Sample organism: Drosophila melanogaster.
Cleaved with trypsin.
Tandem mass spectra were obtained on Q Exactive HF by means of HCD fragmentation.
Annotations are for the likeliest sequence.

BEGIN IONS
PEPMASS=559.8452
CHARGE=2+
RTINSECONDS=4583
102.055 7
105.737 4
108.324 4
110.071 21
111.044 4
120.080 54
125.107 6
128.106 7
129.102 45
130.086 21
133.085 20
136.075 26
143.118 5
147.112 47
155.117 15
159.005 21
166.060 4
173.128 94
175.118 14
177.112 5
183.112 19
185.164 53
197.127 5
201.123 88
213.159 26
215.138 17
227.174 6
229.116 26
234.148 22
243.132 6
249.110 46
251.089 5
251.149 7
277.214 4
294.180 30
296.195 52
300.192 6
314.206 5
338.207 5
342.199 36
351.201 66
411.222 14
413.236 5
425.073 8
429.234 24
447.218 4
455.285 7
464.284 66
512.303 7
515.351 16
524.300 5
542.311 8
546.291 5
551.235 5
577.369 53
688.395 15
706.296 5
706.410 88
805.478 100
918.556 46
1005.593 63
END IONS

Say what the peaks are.
| m/z | ion |
|---|---|
| 805.478 | y7 |
| 173.128 | a2 |
| 201.123 | b2 |
| 706.410 | y6 |
| 464.284 | y4 |
| 351.201 | y3 |
| 1005.593 | y9 |
| 120.080 | immonium F |
| 185.164 | LV-28 internal |
| 577.369 | y5 |
| 296.195 | b3-18 |
| 147.112 | y1 |
| 918.556 | y8 |
| 129.102 | y1-18 |
| 342.199 | LVE internal |
| 294.180 | y2 |
| 229.116 | VE internal |
| 213.159 | LV internal |
| 429.234 | SLVE internal |
| 130.086 | y1-17 |
| 183.112 | b2-18 |
| 215.138 | EI-28 internal |
| 688.395 | y6-18 |
| 542.311 | b5 |
| 102.055 | immonium E |
| 455.285 | LVEI internal |
| 227.174 | IL internal |
| 300.192 | SLV internal |
| 243.132 | EI internal |
| 314.206 | b3 |
| 413.236 | EILG internal |

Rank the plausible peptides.
LSLVEILGFK - 99%

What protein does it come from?
Klaroid protein (koi, A0A0B4KEE4), residues 673 to 682; the same sequence is also encoded elsewhere (other genes: 1).

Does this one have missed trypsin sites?
No, none.

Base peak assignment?
The ion y7 gives the peak at m/z 805.478; it corresponds to the last 7 residues (VEILGFK), charge 1+.